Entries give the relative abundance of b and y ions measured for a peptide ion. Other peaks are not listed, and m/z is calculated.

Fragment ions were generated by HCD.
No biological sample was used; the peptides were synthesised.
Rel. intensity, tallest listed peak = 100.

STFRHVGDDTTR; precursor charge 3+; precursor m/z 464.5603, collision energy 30
> moz 175.119, y 10, label y1
> moz 189.087, y 9, label b2
> moz 276.167, y 6, label y2
> moz 315.161, y 23, label b5²⁺
> moz 364.696, y 7, label b6²⁺
> moz 377.214, y 27, label y3
> moz 382.183, y 4, label y7²⁺
> moz 393.206, y 6, label b7²⁺
> moz 450.712, y 13, label y8²⁺
> moz 492.241, y 42, label y4
> moz 508.233, y 7, label b9²⁺
> moz 528.763, y 8, label y9²⁺
> moz 602.297, y 76, label y10²⁺
> moz 607.268, y 20, label y5
> moz 629.315, y 67, label b5
> moz 652.821, y 21, label y11²⁺
> moz 664.290, y 100, label y6
> moz 728.384, y 1, label b6
> moz 763.358, y 14, label y7
> moz 900.417, y 4, label y8

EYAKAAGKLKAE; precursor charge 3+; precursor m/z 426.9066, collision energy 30
> moz 148.060, y 60, label y1
> moz 219.098, y 21, label y2
> moz 230.642, y 6, label y4²⁺
> moz 293.113, y 6, label b2
> moz 294.689, y 9, label y5²⁺
> moz 323.200, y 24, label y6²⁺
> moz 347.193, y 32, label y3
> moz 358.719, y 17, label y7²⁺
> moz 394.237, y 47, label y8²⁺
> moz 458.285, y 56, label y9²⁺
> moz 460.277, y 68, label y4
> moz 493.803, y 100, label y10²⁺
> moz 530.811, y 4, label b10²⁺
> moz 566.330, y 21, label b11²⁺
> moz 575.335, y 24, label y11²⁺
> moz 588.372, y 7, label y5
> moz 645.393, y 31, label y6
> moz 716.430, y 23, label y7
> moz 787.467, y 41, label y8

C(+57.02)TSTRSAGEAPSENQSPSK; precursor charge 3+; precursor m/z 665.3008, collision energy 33
> moz 147.113, y 4, label y1
> moz 234.145, y 5, label y2
> moz 262.086, y 12, label b2
> moz 331.198, y 27, label y3
> moz 382.671, y 2, label b7²⁺
> moz 411.182, y 5, label b8²⁺
> moz 418.230, y 15, label y4
> moz 475.703, y 31, label b9²⁺
> moz 487.233, y 100, label y9²⁺
> moz 511.222, y 9, label b10²⁺
> moz 522.751, y 9, label y10²⁺
> moz 546.288, y 5, label y5
> moz 559.748, y 2, label b11²⁺
> moz 606.266, y 3, label b5
> moz 660.331, y 17, label y6
> moz 693.298, y 3, label b6
> moz 764.336, y 7, label b7
> moz 789.374, y 19, label y7
> moz 821.357, y 11, label b8
> moz 823.392, y 4, label y16²⁺
> moz 866.908, y 30, label y17²⁺
> moz 876.406, y 50, label y8
> moz 917.432, y 9, label y18²⁺
> moz 950.400, y 70, label b9
> moz 973.458, y 92, label y9
> moz 1021.437, y 70, label b10
> moz 1044.496, y 7, label y10